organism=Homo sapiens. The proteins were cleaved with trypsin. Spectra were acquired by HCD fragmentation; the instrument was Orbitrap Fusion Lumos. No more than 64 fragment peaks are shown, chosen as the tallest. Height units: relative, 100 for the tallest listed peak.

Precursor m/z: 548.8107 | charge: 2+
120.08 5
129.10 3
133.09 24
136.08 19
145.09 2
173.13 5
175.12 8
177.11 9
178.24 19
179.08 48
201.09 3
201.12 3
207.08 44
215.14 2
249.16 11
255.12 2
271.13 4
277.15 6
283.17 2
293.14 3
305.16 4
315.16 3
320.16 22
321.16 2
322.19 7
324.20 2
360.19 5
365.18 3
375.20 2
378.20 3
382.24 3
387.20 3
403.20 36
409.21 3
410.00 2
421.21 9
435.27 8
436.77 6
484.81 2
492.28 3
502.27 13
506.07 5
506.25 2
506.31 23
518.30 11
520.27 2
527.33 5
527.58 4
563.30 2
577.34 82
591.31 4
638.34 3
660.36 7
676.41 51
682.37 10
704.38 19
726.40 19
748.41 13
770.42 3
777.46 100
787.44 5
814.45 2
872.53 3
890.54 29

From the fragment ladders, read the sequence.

The precursor sits at m/z 548.8107 with charge 2+, so the neutral mass is 1095.607 Da.

y series, C-terminal residue first, counted from water plus a proton (19.018):
y1 175.12: +156.10 = R
y2 322.19: +147.07 = F
y3 435.27: +113.08 = L/I
y4 506.31: +71.04 = A
y5 577.34: +71.03 = A
y6 676.41: +99.07 = V
y7 777.46: +101.05 = T
y8 890.54: +113.08 = L/I
Mass difference, last y ion to MH+: 206.07 = Y with the terminal +43.01

b ladder (N-terminus first), start = proton (1.007):
b1 207.08: +206.07 = Y with the terminal +43.01
b2 320.16: +113.08 = L/I
b3 421.21: +101.05 = T
b4 520.27: +99.06 = V
b5 591.31: +71.04 = A

The peptide comes out as (carb)-YLTVAAIFR, calculated mass 1095.608 Da. Caveat: nothing in these steps tells L from I.

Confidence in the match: high
Peak annotations: 175.12 = y1 +R | 322.19 = y2 +F | 435.27 = y3 +I | 506.31 = y4 +A | 577.34 = y5 +A | 676.41 = y6 +V | 777.46 = y7 +T | 890.54 = y8 +L | 207.08 = b1 +(carb)-Y | 320.16 = b2 +L | 421.21 = b3 +T | 520.27 = b4 +V | 591.31 = b5 +A | 305.16 = y2-NH3 | 872.53 = y8-H2O | 436.77 = y8-H2O²⁺ | 403.20 = b3-H2O | 502.27 = b4-H2O | 179.08 = a1 | 492.28 = a4 | 173.13 = int. TV-CO | 201.12 = int. TV | 215.14 = int. LT | 120.08 = imm. F | 136.08 = imm. Y